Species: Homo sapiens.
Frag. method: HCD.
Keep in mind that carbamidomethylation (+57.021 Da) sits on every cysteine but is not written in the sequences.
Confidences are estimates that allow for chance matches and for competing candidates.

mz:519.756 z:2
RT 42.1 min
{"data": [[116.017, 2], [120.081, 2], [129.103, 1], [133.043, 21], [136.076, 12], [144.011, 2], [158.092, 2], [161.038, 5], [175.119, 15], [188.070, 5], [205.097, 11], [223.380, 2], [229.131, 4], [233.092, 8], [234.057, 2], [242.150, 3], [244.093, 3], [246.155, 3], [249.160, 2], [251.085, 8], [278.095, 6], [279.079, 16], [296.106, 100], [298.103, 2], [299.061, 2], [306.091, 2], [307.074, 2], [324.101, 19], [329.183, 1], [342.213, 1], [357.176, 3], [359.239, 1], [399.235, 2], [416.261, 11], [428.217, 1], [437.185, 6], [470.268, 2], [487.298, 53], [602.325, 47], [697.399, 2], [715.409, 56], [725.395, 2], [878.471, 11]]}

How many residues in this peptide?
Peptide length = 9 residues.

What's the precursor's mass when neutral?
1037.497 Da; that is (m/z − 1.00728) times 2.

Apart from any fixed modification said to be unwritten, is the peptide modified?
No.

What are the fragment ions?
175.119 = y1 +R; 246.155 = y2 +A; 359.239 = y3 +L; 416.261 = y4 +G; 487.298 = y5 +A; 602.325 = y6 +D; 715.409 = y7 +L; 878.471 = y8 +Y; 324.101 = b2 +CY; 437.185 = b3 +L; 158.092 = y1-17; 229.131 = y2-17; 342.213 = y3-17; 399.235 = y4-17; 470.268 = y5-17; 697.399 = y7-18; 306.091 = b2-18; 133.043 = a1; 296.106 = a2; 242.150 = internal AGL; 244.093 = internal DAG; 357.176 = internal LDAG; 136.076 = imm Y

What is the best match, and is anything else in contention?
CYLDAGLAR
Conf.: almost certain, 99%
Could also be: none